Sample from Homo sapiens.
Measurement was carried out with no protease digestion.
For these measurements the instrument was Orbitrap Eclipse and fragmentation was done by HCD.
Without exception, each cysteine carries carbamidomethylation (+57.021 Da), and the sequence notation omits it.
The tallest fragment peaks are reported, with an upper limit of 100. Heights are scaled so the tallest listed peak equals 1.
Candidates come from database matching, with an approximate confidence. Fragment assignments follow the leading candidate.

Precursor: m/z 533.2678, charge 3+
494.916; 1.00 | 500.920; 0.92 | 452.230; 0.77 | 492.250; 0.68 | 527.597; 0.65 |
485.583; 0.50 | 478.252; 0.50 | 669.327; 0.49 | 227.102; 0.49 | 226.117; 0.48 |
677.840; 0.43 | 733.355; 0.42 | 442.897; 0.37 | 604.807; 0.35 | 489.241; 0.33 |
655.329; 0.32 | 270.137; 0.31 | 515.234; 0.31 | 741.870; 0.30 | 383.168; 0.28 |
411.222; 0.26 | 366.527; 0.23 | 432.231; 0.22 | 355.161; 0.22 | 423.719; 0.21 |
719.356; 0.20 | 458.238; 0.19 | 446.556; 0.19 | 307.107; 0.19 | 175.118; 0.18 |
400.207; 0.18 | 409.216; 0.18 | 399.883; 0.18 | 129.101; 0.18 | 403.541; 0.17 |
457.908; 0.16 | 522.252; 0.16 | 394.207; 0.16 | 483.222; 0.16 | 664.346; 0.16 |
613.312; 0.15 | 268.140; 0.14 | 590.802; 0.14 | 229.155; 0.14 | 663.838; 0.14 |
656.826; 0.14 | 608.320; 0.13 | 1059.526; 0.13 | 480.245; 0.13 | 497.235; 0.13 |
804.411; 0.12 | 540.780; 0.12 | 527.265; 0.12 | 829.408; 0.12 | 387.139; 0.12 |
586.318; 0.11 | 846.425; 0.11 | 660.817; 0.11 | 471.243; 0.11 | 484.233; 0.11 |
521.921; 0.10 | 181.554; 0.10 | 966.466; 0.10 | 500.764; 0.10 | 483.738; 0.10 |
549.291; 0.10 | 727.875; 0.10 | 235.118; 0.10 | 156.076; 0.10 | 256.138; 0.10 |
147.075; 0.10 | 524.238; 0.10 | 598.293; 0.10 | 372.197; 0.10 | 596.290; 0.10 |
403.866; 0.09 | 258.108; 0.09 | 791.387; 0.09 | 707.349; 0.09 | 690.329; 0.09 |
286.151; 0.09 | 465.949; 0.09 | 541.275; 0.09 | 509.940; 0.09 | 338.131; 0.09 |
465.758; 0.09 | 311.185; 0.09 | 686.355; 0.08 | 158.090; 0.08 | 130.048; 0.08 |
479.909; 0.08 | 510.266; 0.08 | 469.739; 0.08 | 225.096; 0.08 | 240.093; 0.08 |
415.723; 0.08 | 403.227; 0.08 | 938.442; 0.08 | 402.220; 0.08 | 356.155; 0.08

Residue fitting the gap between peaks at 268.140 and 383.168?
Subtraction gives 115.028, which matches the residue mass of aspartate (D) (115.027).

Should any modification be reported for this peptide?
Yes. Modification entry: cyclisation to pyroglutamate on the N-terminus.

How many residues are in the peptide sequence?
Number of residues: 13.

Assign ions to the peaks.
598.293 [y5] | 1059.526 [y9] | 608.320 [y10^2] | 268.140 [b2] | 383.168 [b3] | 270.137 [b4^2] | 707.349 [b6] | 432.231 [b7^2] | 500.764 [b8^2] | 549.291 [b9^2] | 613.312 [b10^2] | 677.840 [b11^2] | 741.870 [b12^2] | 226.117 [y2-H2O] | 227.102 [y2-NH3] | 355.161 [y3-H2O] | 483.222 [y4-H2O] | 656.826 [y11-H2O^2] | 522.252 [b4-NH3] | 690.329 [b6-NH3] | 846.425 [b7-NH3] | 423.719 [b7-NH3^2] | 492.250 [b8-NH3^2] | 540.780 [b9-NH3^2] | 604.807 [b10-NH3^2] | 669.327 [b11-NH3^2] | 733.355 [b12-NH3^2] | 527.265 [prec-H2O^3] | 527.597 [prec-NH3^3]

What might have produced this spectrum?
[Gln->pyro-Glu]-QRDRPARHPQEQP
Reliability: 99%

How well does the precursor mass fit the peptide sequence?
Calculated m/z 533.2696 implies an error of -3.4 ppm.

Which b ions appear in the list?
b2, b3, b4, b6, b7, b8, b9, b10, b11 and b12.

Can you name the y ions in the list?
y5, y9 and y10.

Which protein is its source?
Proline-rich protein 4 (PRR4, Q16378), residues 120 to 132.